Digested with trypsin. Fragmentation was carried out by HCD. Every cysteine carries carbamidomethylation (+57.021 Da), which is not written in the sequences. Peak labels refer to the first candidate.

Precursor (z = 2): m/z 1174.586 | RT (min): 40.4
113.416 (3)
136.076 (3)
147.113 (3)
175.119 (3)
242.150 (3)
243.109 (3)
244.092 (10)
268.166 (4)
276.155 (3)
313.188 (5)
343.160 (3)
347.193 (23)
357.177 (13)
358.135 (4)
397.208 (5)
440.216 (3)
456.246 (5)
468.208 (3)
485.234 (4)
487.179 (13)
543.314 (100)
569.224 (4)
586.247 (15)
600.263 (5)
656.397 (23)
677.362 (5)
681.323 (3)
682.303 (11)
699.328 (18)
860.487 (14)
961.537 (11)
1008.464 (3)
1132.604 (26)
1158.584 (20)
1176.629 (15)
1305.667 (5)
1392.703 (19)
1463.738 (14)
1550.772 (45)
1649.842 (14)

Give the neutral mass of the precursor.
Neutral mass = 2 × (m/z − 1.00728) = 2347.157 Da.

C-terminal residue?
Residue: lysine (K).

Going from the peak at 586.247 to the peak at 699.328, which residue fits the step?
Difference 113.081, in line with leucine or isoleucine (L/I) (residue mass 113.084).

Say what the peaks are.
y(1) +K	147.113
y(2) +E	276.155
y(3) +A	347.193
y(5) +PV	543.314
y(6) +L	656.397
y(8) +GF	860.487
y(9) +T	961.537
y(11) +SQ	1176.629
y(12) +E	1305.667
y(13) +S	1392.703
y(14) +A	1463.738
y(15) +S	1550.772
y(16) +V	1649.842
b(3) +VDQ	343.160
b(5) +NE	586.247
b(6) +L	699.328
b(5)-NH3	569.224
b(6)-H2O	681.323
b(6)-NH3	682.303
QN internal	243.109
DQ internal	244.092
PVA internal	268.166
NEL internal	357.177
DQN internal	358.135
PVAE internal	397.208
NELV internal	456.246
QNEL internal	485.234
DQNE internal	487.179

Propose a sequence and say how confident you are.
* VDQNELVSASESQTGFLPVAEK (high)

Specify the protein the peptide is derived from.
High affinity cationic amino acid transporter 1 (Slc7a1, Q09143), residues 446 to 467.